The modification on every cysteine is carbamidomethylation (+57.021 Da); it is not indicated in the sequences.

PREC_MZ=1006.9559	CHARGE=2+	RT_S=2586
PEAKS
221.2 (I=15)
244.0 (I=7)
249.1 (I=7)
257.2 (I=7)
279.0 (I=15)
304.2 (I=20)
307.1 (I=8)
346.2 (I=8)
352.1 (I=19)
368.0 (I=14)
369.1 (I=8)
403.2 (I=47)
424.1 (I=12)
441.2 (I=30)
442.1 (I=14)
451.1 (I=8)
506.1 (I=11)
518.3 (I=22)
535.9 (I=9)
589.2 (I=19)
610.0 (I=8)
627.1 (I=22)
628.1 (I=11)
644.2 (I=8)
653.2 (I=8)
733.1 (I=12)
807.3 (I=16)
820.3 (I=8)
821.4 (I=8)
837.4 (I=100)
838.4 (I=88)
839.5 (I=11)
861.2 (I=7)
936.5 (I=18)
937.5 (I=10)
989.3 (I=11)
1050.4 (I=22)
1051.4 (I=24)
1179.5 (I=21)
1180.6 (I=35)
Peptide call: GYMM(ox)TAYENVPLWHER (confidence 65%) / GYM(ox)MTAYENVPLWHER (confidence 30%)
The fragments leave the site open.
Marked peaks under the best match:
mz,ion
837.4,y6
441.2,y3
1050.4,y8
1179.5,y9
304.2,y2
352.1,b3
936.5,y7
221.2,b2
424.1,y3-17
937.5,y7+i
820.3,y6-17
653.2,b6-18

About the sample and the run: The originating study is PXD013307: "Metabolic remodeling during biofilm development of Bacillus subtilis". Sample organism: Bacillus subtilis subsp. subtilis NCIB 3610 = ATCC 6051 = DSM 10. Conditions of this sample: strain: NCIB 3610; material: pellicle biofilm cells; time: 32 h. The digest was prepared with trypsin. Ion dissociation was performed by HCD. MS2 resolution: low (0.5 m/z tolerance).